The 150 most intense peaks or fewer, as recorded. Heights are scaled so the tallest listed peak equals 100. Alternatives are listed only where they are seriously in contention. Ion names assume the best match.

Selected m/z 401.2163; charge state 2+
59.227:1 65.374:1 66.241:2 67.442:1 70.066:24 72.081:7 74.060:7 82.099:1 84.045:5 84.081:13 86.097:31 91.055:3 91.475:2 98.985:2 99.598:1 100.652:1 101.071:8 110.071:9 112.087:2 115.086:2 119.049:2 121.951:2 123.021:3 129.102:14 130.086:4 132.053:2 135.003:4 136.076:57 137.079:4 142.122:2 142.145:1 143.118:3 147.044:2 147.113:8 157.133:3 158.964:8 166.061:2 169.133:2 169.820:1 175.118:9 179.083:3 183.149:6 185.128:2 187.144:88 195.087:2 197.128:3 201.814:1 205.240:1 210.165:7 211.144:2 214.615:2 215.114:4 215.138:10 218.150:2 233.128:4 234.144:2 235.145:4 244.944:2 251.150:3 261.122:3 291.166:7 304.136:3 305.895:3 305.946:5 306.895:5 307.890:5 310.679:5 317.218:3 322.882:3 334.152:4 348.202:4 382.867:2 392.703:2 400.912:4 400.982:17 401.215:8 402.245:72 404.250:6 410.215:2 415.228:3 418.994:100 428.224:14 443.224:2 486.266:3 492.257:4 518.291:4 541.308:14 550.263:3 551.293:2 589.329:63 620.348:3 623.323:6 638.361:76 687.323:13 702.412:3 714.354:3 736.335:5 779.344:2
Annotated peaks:
y1 +K: 147.113
y2 +S: 234.144
y3 +G: 291.166
y4 +H: 428.224
y4^2: 214.615
y5 +L: 541.308
y6 +P: 638.361
b2 +YP: 261.122
y1-H2O: 129.102
y1-NH3: 130.086
y4-H2O: 410.215
y6-H2O: 620.348
y6-H2O^2: 310.679
a2: 233.128
p-NH3^2: 392.703
p^2: 401.215
int(PLH): 348.202
int(PLHGS): 492.257
immonium P: 70.066
immonium K-NH3: 84.081
immonium L/I: 86.097
immonium H: 110.071
immonium Y: 136.076
immonium Y M+1: 137.079
Peptide call: YPLHGSK (very high)
PTMs: none
Error: -0.1 ppm
Intensity explained: 35%
Source protein: 4Fe-4S ferredoxin iron-sulfur binding domain protein (NVIE_000360, A0A060HBR3)
Protein positions: 11-17
Taxon: Nitrososphaera viennensis
Specificity: one end was not made by the enzyme
Order taken from the database: none

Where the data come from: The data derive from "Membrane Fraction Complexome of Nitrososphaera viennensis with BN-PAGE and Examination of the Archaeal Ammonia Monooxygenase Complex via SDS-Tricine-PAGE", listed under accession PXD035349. organism=Nitrososphaera viennensis EN76. The sample: strain: EN76; material: membrane fraction; medium: freshwater medium with ammonium chloride and pyruvate; setting: continuous bioreactor culture; extract: n-dodecyl-beta-D-maltoside solubilised membrane proteins, gel bands. Digestion of the proteins employed trypsin. MS instrument: Q Exactive HF. Fragments with a clear isotope pattern were recalculated as singly charged ions.